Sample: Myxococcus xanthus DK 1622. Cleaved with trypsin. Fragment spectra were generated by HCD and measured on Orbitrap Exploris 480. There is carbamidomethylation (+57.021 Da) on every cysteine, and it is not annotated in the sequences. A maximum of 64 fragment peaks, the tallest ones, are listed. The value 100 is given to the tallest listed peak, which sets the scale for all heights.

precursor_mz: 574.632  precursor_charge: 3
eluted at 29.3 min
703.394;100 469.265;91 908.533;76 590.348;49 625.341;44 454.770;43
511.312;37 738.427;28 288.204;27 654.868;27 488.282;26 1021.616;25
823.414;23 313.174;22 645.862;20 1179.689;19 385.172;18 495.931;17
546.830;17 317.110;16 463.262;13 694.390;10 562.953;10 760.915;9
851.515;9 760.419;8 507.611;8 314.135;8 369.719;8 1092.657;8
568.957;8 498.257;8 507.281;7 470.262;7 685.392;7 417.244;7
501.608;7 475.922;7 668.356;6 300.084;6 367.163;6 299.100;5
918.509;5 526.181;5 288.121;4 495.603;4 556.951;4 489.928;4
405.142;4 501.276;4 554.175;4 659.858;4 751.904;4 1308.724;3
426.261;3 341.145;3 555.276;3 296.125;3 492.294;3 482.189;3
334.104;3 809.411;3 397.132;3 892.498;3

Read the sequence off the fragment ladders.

The 3+ precursor ion, m/z 574.632, has neutral mass 1720.874 Da.

y ladder (C-terminus first), start = water + proton (19.018):
y2 288.204: +269.186 = a gap, perhaps L/I + R
y3 417.244: +129.040 = E
y4 488.282: +71.038 = A
y5 625.341: +137.059 = H
y6 738.427: +113.086 = L/I
y7 851.515: +113.088 = L/I
y8 908.533: +57.018 = G
y9 1021.616: +113.083 = L/I
y10 1092.657: +71.041 = A
y11 1179.689: +87.032 = S
y12 1308.724: +129.035 = E
From: last y ion; to: whole peptide (MH+); difference: 413.16 = residues left unassigned

From these steps alone: <413.16>ESALGLLHAE<269.186>. Read L as L or I.

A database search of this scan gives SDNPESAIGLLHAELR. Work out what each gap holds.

- SDNP: calculated 413.155, observed 413.16
- LR: calculated 269.185, observed 269.186
The whole peptide comes to 1720.874 Da, against 1720.874 measured.

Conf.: 99%
Peak assignments: 288.12 -> internal-ESA, 288.20 -> y(2), 296.13 -> internal-PES-H2O, 299.10 -> b(3)-H2O, 300.08 -> b(3)-NH3, 313.17 -> y(5)^2+, 314.14 -> internal-PES, 317.11 -> b(3), 341.15 -> internal-NPE, 369.72 -> y(6)^2+, 385.17 -> internal-PESA, 397.13 -> b(4)-NH3, 417.24 -> y(3), 426.26 -> y(7)^2+, 454.77 -> y(8)^2+, 469.27 -> y(13)^3+, 488.28 -> y(4), 498.26 -> internal-PESAI, 507.28 -> y(14)^3+, 507.61 -> y(14)^3+ 13C, 511.31 -> y(9)^2+, 526.18 -> b(5)-NH3, 546.83 -> y(10)^2+, 555.28 -> internal-PESAIG, 568.96 -> p-NH3^3+, 590.35 -> y(11)^2+, 625.34 -> y(5), 645.86 -> y(12)-H2O^2+, 654.87 -> y(12)^2+, 694.39 -> y(13)-H2O^2+, 703.39 -> y(13)^2+, 738.43 -> y(6), 751.90 -> y(14)-NH3^2+, 760.42 -> y(14)^2+, 760.92 -> y(14)^2+ 13C, 809.41 -> y(15)-NH3^2+, 851.52 -> y(7), 908.53 -> y(8), 1021.62 -> y(9), 1092.66 -> y(10), 1179.69 -> y(11), 1308.72 -> y(12)